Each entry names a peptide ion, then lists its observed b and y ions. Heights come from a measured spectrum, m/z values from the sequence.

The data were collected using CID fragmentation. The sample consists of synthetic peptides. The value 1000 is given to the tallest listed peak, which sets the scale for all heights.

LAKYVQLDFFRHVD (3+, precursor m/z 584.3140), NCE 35
Masse 185.128 Int. 24 b2
Masse 233.113 Int. 46 y2
Masse 288.181 Int. 3 b5++
Masse 313.223 Int. 23 b3
Masse 337.174 Int. 23 y5++
Masse 352.211 Int. 28 b6++
Masse 370.172 Int. 29 y3
Masse 408.753 Int. 7 b7++
Masse 410.709 Int. 302 y6++
Masse 466.266 Int. 45 b8++
Masse 468.222 Int. 66 y7++
Masse 476.287 Int. 93 b4
Masse 524.764 Int. 87 y8++
Masse 526.273 Int. 108 y4
Masse 575.355 Int. 297 b5
Masse 613.334 Int. 5 b10++
Masse 638.328 Int. 250 y10++
Masse 673.342 Int. 123 y5
Masse 691.385 Int. 74 b11++
Masse 703.414 Int. 106 b6
Masse 719.859 Int. 812 y11++
Masse 759.914 Int. 1000 b12++
Masse 783.907 Int. 639 y12++
Masse 809.449 Int. 38 b13++
Masse 816.498 Int. 36 b7
Masse 819.425 Int. 249 y13++
Masse 820.410 Int. 182 y6
Masse 931.525 Int. 98 b8
Masse 935.437 Int. 89 y7
Masse 1048.521 Int. 30 y8
Masse 1078.593 Int. 9 b9
Masse 1176.580 Int. 8 y9
Masse 1225.662 Int. 3 b10
Masse 1275.648 Int. 3 y10
Masse 1381.763 Int. 2 b11

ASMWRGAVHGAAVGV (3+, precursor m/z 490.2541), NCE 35
Masse 159.076 Int. 3 b2
Masse 175.108 Int. 69 y2
Masse 274.176 Int. 17 y3
Masse 290.117 Int. 2 b3
Masse 345.163 Int. 38 b6++
Masse 345.213 Int. 38 y4
Masse 355.203 Int. 30 y8++
Masse 380.682 Int. 71 b7++
Masse 416.250 Int. 14 y5
Masse 419.233 Int. 15 y10++
Masse 430.216 Int. 5 b8++
Masse 473.272 Int. 53 y6
Masse 476.196 Int. 36 b4
Masse 497.283 Int. 2 y11++
Masse 498.745 Int. 5 b9++
Masse 527.256 Int. 2 b10++
Masse 562.775 Int. 15 b11++
Masse 590.323 Int. 16 y12++
Masse 598.293 Int. 148 b12++
Masse 610.331 Int. 8 y7
Masse 632.297 Int. 4 b5
Masse 647.827 Int. 1000 b13++
Masse 655.843 Int. 37 y13++
Masse 676.338 Int. 897 b14++
Masse 699.359 Int. 7 y14++
Masse 709.399 Int. 40 y8
Masse 760.356 Int. 33 b7
Masse 780.436 Int. 1 y9
Masse 837.458 Int. 1 y10
Masse 859.424 Int. 1 b8

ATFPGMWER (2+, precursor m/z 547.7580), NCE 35
Masse 173.092 Int. 16 b2
Masse 175.119 Int. 167 y1
Masse 304.162 Int. 55 y2
Masse 311.144 Int. 14 y4++
Masse 320.160 Int. 45 b3
Masse 388.181 Int. 334 y6++
Masse 417.213 Int. 96 b4
Masse 461.716 Int. 1000 y7++
Masse 474.235 Int. 33 b5
Masse 490.241 Int. 129 y3
Masse 512.239 Int. 97 y8++
Masse 605.275 Int. 42 b6
Masse 621.281 Int. 41 y4
Masse 678.303 Int. 91 y5
Masse 775.356 Int. 978 y6
Masse 791.354 Int. 29 b7
Masse 920.397 Int. 51 b8
Masse 922.424 Int. 119 y7

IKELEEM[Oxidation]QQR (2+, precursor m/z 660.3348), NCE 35
Masse 242.186 Int. 148 b2
Masse 303.178 Int. 47 y2
Masse 307.181 Int. 1 b5++
Masse 354.161 Int. 22 y5++
Masse 371.229 Int. 223 b3
Masse 431.236 Int. 93 y3
Masse 445.220 Int. 1 b7++
Masse 484.313 Int. 86 b4
Masse 509.250 Int. 1 b8++
Masse 539.745 Int. 7 y8++
Masse 573.279 Int. 8 b9++
Masse 578.271 Int. 226 y4
Masse 603.793 Int. 629 y9++
Masse 613.356 Int. 176 b5
Masse 707.314 Int. 427 y5
Masse 742.398 Int. 103 b6
Masse 836.357 Int. 488 y6
Masse 889.434 Int. 48 b7
Masse 949.441 Int. 554 y7
Masse 1017.492 Int. 48 b8
Masse 1078.483 Int. 1000 y8
Masse 1145.551 Int. 78 b9
Masse 1206.578 Int. 5 y9

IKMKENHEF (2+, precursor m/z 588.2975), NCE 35
Masse 166.086 Int. 27 y1
Masse 242.186 Int. 10 b2
Masse 251.165 Int. 16 b4++
Masse 295.129 Int. 43 y2
Masse 372.707 Int. 11 b6++
Masse 373.227 Int. 11 b3
Masse 402.188 Int. 4 y6++
Masse 432.188 Int. 89 y3
Masse 441.237 Int. 77 b7++
Masse 467.708 Int. 14 y7++
Masse 501.322 Int. 14 b4
Masse 505.758 Int. 1000 b8++
Masse 546.231 Int. 30 y4
Masse 630.364 Int. 6 b5
Masse 675.273 Int. 9 y5
Masse 744.407 Int. 24 b6
Masse 803.368 Int. 9 y6
Masse 881.466 Int. 46 b7
Masse 934.409 Int. 3 y7
Masse 1010.509 Int. 235 b8

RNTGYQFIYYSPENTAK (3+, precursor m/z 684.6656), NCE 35
Masse 215.114 Int. 3 b4++
Masse 218.150 Int. 8 y2
Masse 281.645 Int. 21 y5++
Masse 296.646 Int. 11 b5++
Masse 319.198 Int. 23 y3
Masse 330.172 Int. 101 y6++
Masse 360.675 Int. 42 b6++
Masse 372.199 Int. 21 b3
Masse 373.688 Int. 104 y7++
Masse 433.241 Int. 29 y4
Masse 434.209 Int. 122 b7++
Masse 455.219 Int. 166 y8++
Masse 490.751 Int. 577 b8++
Masse 536.751 Int. 304 y9++
Masse 562.283 Int. 49 y5
Masse 572.283 Int. 796 b9++
Masse 592.284 Int. 101 b5
Masse 593.293 Int. 88 y10++
Masse 653.814 Int. 639 b10++
Masse 659.336 Int. 827 y6
Masse 697.330 Int. 331 b11++
Masse 720.342 Int. 74 b6
Masse 730.856 Int. 30 y12++
Masse 746.368 Int. 1000 y7
Masse 810.378 Int. 40 b13++
Masse 812.388 Int. 58 y13++
Masse 867.400 Int. 333 b14++
Masse 867.411 Int. 333 b7
Masse 891.423 Int. 74 y15++
Masse 909.431 Int. 629 y8
Masse 917.923 Int. 108 b15++
Masse 948.444 Int. 25 y16++
Masse 953.442 Int. 237 b16++
Masse 980.495 Int. 353 b8
Masse 1072.495 Int. 496 y9
Masse 1143.558 Int. 143 b9
Masse 1185.579 Int. 19 y10
Masse 1306.621 Int. 23 b10
Masse 1332.647 Int. 10 y11

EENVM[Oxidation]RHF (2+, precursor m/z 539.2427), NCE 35
Masse 166.086 Int. 38 y1
Masse 259.092 Int. 47 b2
Masse 303.145 Int. 70 y2
Masse 353.179 Int. 57 y5++
Masse 373.135 Int. 86 b3
Masse 388.174 Int. 6 b6++
Masse 410.200 Int. 469 y6++
Masse 456.703 Int. 1000 b7++
Masse 459.246 Int. 273 y3
Masse 472.204 Int. 37 b4
Masse 474.721 Int. 237 y7++
Masse 606.282 Int. 285 y4
Masse 619.239 Int. 23 b5
Masse 705.350 Int. 99 y5
Masse 775.340 Int. 77 b6
Masse 819.393 Int. 103 y6
Masse 912.399 Int. 69 b7
Masse 948.436 Int. 4 y7

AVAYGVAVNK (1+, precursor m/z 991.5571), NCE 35
Masse 360.224 Int. 129 y3
Masse 405.213 Int. 34 b4
Masse 431.261 Int. 473 y4
Masse 462.235 Int. 312 b5
Masse 530.330 Int. 143 y5
Masse 561.303 Int. 477 b6
Masse 587.351 Int. 674 y6
Masse 632.340 Int. 1000 b7
Masse 731.409 Int. 437 b8
Masse 750.414 Int. 560 y7
Masse 821.452 Int. 521 y8
Masse 845.452 Int. 93 b9
Masse 920.520 Int. 20 y9

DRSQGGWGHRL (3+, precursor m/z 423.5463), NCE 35
Masse 132.102 Int. 46 y1
Masse 136.571 Int. 3 b2++
Masse 180.087 Int. 3 b3++
Masse 244.117 Int. 37 b4++
Masse 272.135 Int. 38 b2
Masse 272.627 Int. 38 b5++
Masse 288.203 Int. 99 y2
Masse 301.138 Int. 31 b6++
Masse 334.685 Int. 113 y5++
Masse 359.167 Int. 29 b3
Masse 363.196 Int. 137 y6++
Masse 394.178 Int. 83 b7++
Masse 422.688 Int. 1 b8++
Masse 425.262 Int. 69 y3
Masse 455.736 Int. 4 y8++
Masse 482.283 Int. 1000 y4
Masse 487.226 Int. 95 b4
Masse 491.218 Int. 52 b9++
Masse 499.252 Int. 73 y9++
Masse 544.247 Int. 108 b5
Masse 569.268 Int. 68 b10++
Masse 577.302 Int. 8 y10++
Masse 601.269 Int. 487 b6
Masse 668.363 Int. 119 y5
Masse 725.384 Int. 26 y6
Masse 782.406 Int. 20 y7
Masse 787.348 Int. 71 b7
Masse 844.370 Int. 27 b8
Masse 910.464 Int. 1 y8
Masse 981.429 Int. 1 b9
Masse 997.496 Int. 1 y9

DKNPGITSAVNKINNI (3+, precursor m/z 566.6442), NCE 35
Masse 228.116 Int. 19 b4++
Masse 244.129 Int. 56 b2
Masse 246.145 Int. 50 y2
Masse 256.627 Int. 12 b5++
Masse 301.187 Int. 8 y5++
Masse 313.169 Int. 16 b6++
Masse 358.172 Int. 30 b3
Masse 358.208 Int. 30 y6++
Masse 360.188 Int. 59 y3
Masse 363.693 Int. 34 b7++
Masse 407.209 Int. 69 b8++
Masse 442.727 Int. 106 b9++
Masse 443.261 Int. 130 y8++
Masse 455.225 Int. 38 b4
Masse 473.272 Int. 100 y4
Masse 486.777 Int. 175 y9++
Masse 492.261 Int. 721 b10++
Masse 512.246 Int. 109 b5
Masse 537.301 Int. 94 y10++
Masse 549.283 Int. 752 b11++
Masse 593.843 Int. 6 y11++
Masse 601.367 Int. 84 y5
Masse 613.330 Int. 167 b12++
Masse 622.354 Int. 35 y12++
Masse 625.330 Int. 181 b6
Masse 669.872 Int. 528 b13++
Masse 670.880 Int. 167 y13++
Masse 715.410 Int. 188 y6
Masse 726.894 Int. 319 b14++
Masse 783.915 Int. 1000 b15++
Masse 813.410 Int. 17 b8
Masse 814.478 Int. 146 y7
Masse 884.447 Int. 58 b9
Masse 885.515 Int. 54 y8
Masse 972.547 Int. 12 y9
Masse 983.516 Int. 28 b10
Masse 1073.595 Int. 3 y10
Masse 1097.559 Int. 2 b11
Masse 1225.654 Int. 1 b12
Masse 1243.700 Int. 1 y12
Masse 1340.753 Int. 1 y13

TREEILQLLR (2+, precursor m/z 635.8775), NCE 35
Masse 258.156 Int. 154 b2
Masse 288.203 Int. 79 y2
Masse 315.166 Int. 8 b5++
Masse 321.719 Int. 2 y5++
Masse 371.708 Int. 25 b6++
Masse 378.261 Int. 2 y6++
Masse 387.199 Int. 129 b3
Masse 401.287 Int. 162 y3
Masse 435.738 Int. 41 b7++
Masse 492.280 Int. 84 b8++
Masse 507.303 Int. 5 y8++
Masse 516.241 Int. 521 b4
Masse 529.346 Int. 323 y4
Masse 548.822 Int. 17 b9++
Masse 585.354 Int. 210 y9++
Masse 629.325 Int. 181 b5
Masse 642.430 Int. 439 y5
Masse 742.409 Int. 262 b6
Masse 755.514 Int. 842 y6
Masse 870.468 Int. 543 b7
Masse 884.556 Int. 482 y7
Masse 983.552 Int. 516 b8
Masse 1013.599 Int. 1000 y8
Masse 1096.636 Int. 711 b9

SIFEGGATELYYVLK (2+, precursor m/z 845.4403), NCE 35
Masse 260.197 Int. 82 y2
Masse 348.192 Int. 81 b3
Masse 359.265 Int. 103 y3
Masse 477.234 Int. 104 b4
Masse 514.787 Int. 1 y8++
Masse 522.329 Int. 456 y4
Masse 534.256 Int. 46 b5
Masse 591.277 Int. 37 b6
Masse 607.327 Int. 10 y11++
Masse 662.314 Int. 144 b7
Masse 671.848 Int. 41 y12++
Masse 685.392 Int. 360 y5
Masse 745.382 Int. 1000 y13++
Masse 763.362 Int. 99 b8
Masse 798.476 Int. 299 y6
Masse 801.924 Int. 23 y14++
Masse 892.405 Int. 78 b9
Masse 927.519 Int. 389 y7
Masse 1005.489 Int. 127 b10
Masse 1028.566 Int. 756 y8
Masse 1099.603 Int. 238 y9
Masse 1156.625 Int. 361 y10
Masse 1168.552 Int. 167 b11
Masse 1213.646 Int. 871 y11
Masse 1331.615 Int. 69 b12
Masse 1342.689 Int. 280 y12
Masse 1430.684 Int. 94 b13
Masse 1489.757 Int. 114 y13
Masse 1543.768 Int. 64 b14

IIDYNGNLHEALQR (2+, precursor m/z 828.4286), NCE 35
Masse 303.178 Int. 83 y2
Masse 342.202 Int. 71 b3
Masse 416.262 Int. 124 y3
Masse 487.299 Int. 334 y4
Masse 490.767 Int. 12 y8++
Masse 505.266 Int. 22 b4
Masse 519.278 Int. 62 y9++
Masse 576.299 Int. 96 y10++
Masse 585.283 Int. 4 b10++
Masse 616.341 Int. 482 y5
Masse 619.309 Int. 46 b5
Masse 657.831 Int. 818 y11++
Masse 676.330 Int. 12 b6
Masse 677.344 Int. 44 b12++
Masse 715.345 Int. 1000 y12++
Masse 753.400 Int. 823 y6
Masse 771.887 Int. 254 y13++
Masse 790.373 Int. 54 b7
Masse 866.484 Int. 271 y7
Masse 903.457 Int. 126 b8
Masse 980.527 Int. 144 y8
Masse 1037.549 Int. 519 y9
Masse 1040.516 Int. 255 b9
Masse 1151.592 Int. 412 y10
Masse 1169.559 Int. 300 b10
Masse 1240.596 Int. 165 b11
Masse 1314.655 Int. 85 y11
Masse 1353.680 Int. 167 b12
Masse 1429.682 Int. 217 y12
Masse 1481.738 Int. 131 b13